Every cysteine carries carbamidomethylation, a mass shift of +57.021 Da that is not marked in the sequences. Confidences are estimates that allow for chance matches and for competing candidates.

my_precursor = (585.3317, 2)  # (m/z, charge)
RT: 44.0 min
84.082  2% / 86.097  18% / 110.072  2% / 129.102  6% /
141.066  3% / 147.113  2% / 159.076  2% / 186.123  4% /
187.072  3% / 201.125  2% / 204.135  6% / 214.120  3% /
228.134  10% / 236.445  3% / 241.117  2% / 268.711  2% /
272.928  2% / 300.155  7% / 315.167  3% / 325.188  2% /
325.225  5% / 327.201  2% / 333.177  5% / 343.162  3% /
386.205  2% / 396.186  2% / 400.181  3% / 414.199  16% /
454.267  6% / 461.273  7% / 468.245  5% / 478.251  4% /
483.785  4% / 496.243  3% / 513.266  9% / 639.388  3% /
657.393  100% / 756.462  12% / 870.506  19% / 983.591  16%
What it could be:
#1 ADLNVPVKEGK | 0.99
Mods: none
Formula: C51H88N14O17
Calculated mass: 1168.6452 Da
Error: +3.1 ppm
Precursor neutral mass: 1168.649 Da
Stretches of unproven order: A1-D2, P6-V7
Annotation:
84.082: imm K-NH3
86.097: imm L/I
129.102: y1-H2O
147.113: y1
159.076: a2
186.123: y2-H2O
187.072: b2
204.135: y2
214.120: NV internal
228.134: LN internal
300.155: b3
315.167: y3-H2O
325.225: PVK internal
327.201: LNV internal
333.177: y3
343.162: DLN internal
386.205: a4
396.186: b4-H2O
414.199: b4
454.267: PVKE internal
461.273: y4
483.785: y9-NH3 2+
496.243: b5-NH3
513.266: b5
639.388: y6-H2O
657.393: y6
756.462: y7
870.506: y8
983.591: y9

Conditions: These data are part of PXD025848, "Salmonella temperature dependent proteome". Sample from Salmonella enterica subsp. enterica serovar Typhimurium str. 14028S. Sample details: strain: 14028s (NCTC 12023); genotype: wild type; material: whole cell lysate; treatment: growth temperature 20 °C; medium: LB medium. Proteins were subjected to digestion with trypsin. MS/MS acquired on Q Exactive.